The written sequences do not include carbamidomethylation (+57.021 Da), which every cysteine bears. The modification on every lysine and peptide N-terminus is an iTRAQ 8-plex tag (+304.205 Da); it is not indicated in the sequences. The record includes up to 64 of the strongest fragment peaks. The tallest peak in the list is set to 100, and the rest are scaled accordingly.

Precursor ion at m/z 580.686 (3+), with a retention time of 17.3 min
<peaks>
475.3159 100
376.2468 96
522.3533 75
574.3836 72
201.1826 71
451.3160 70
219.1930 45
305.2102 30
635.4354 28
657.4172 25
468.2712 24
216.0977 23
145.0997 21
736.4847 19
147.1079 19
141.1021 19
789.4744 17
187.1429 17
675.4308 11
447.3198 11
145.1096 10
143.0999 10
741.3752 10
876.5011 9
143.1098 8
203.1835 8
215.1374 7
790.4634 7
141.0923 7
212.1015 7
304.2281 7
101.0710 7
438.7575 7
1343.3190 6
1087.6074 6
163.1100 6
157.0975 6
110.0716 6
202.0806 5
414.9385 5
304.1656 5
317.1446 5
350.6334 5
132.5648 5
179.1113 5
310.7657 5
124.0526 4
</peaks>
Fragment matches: {"b2": 475.3159, "b1": 376.2468, "y2": 522.3533, "b3": 574.3836, "y1": 451.3160, "tag ion": 305.2102, "y3": 635.4354, "b4-18": 657.4172, "int. TN": 216.0977, "y4": 736.4847, "b5": 789.4744, "int. TL-28": 187.1429, "b4": 675.4308, "a2": 447.3198, "b6": 876.5011, "int. TL": 215.1374, "immonium Q": 101.0710, "b8-18": 1087.6074, "int. NS": 202.0806, "int. SQT": 317.1446}
Best hit: AVVTNSQTLAK
Conf.: secure, 99%
Molecular formula: C62[13C]14H134N20[15N]2O23
Theoretical neutral mass: 1739.0403 Da
Bonds covered: 10 of 10
Order not shown by the fragments: none

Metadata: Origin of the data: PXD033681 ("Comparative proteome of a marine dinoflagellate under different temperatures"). The analysed material came from Prorocentrum donghaiense. Experimental condition: material: cells; medium: K medium in filtered seawater (30 psu); itraq mix: 19, 22, 25 and 28 °C, two biological replicates each. Digestion: trypsin. Mass spectrometer Q Exactive, fragmentation HCD.